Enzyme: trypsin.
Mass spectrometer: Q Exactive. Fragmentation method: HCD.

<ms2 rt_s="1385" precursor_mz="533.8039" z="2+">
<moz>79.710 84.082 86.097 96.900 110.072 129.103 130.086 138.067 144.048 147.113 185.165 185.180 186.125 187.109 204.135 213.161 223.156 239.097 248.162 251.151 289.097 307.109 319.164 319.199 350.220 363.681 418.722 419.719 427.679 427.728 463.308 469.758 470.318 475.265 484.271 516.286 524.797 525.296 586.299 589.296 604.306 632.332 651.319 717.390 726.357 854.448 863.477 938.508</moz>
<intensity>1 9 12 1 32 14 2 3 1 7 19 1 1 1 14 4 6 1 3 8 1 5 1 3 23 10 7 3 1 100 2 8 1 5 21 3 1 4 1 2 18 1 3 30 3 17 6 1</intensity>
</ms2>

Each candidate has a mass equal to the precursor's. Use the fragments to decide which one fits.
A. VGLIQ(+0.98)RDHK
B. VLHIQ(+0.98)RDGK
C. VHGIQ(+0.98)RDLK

VLHIQ(+0.98)RDGK, choice B. b and y ion matches: 2 for A, 13 for B and 2 for C.

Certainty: confident
Fragment assignments: 427.728 [y7²⁺]; 110.072 [imm. H]; 717.390 [y6]; 350.220 [b3]; 484.271 [y8²⁺]; 185.165 [a2]; 604.306 [y5]; 854.448 [y7]; 129.103 [y1-H2O]; 204.135 [y2]; 86.097 [imm. L/I]; 84.082 [imm. K-NH3]; 251.151 [internal-LH]; 418.722 [y7-H2O²⁺]; 147.113 [y1]; 863.477 [b7]; 223.156 [internal-LH-CO]; 475.265 [y4]; 525.296 [precursor-NH3²⁺]; 213.161 [b2]; 130.086 [y1-NH3]; 463.308 [b4]; 524.797 [precursor-H2O²⁺]; 319.164 [y3]; 187.109 [y2-NH3]; 586.299 [y5-H2O]; 186.125 [y2-H2O]